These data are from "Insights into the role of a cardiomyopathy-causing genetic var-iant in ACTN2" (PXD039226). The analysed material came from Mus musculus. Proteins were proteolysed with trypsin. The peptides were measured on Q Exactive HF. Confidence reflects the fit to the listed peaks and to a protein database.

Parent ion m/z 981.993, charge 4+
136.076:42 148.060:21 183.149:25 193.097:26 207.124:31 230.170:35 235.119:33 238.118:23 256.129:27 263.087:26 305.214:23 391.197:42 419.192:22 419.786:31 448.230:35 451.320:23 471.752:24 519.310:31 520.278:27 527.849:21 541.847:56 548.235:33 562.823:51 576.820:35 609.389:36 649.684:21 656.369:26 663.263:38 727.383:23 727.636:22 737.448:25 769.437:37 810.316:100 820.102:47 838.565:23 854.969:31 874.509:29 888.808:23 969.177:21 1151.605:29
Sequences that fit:
1. [TMTpro]-TK[TMTpro]PFPWGDGNHTLFHNPHVNPLPTGYEDE | good
Chemical formula: C168[13C]14H260N42[15N]4O51
Matched intensity: 52%
Backbone bonds with an ion: 10 of 28
Organism: Mus musculus
Observed mass: 3923.943 Da
Fragment assignments: 136.08 = imm Y, 148.06 = y1, 238.12 = PTG-H2O internal, 256.13 = PTG internal, 263.09 = y2, 305.21 = whole tag, 419.19 = PTGY internal, 419.79 = b2 2+, 448.23 = NPHV internal, 541.85 = b4 2+, 548.24 = PTGYE internal, 649.68 = b12 3+, 663.26 = PTGYED internal, 769.44 = b8 2+, 810.32 = y7, 820.10 = b16 3+, 838.57 = b2, 854.97 = b10 2+, 969.18 = b20 3+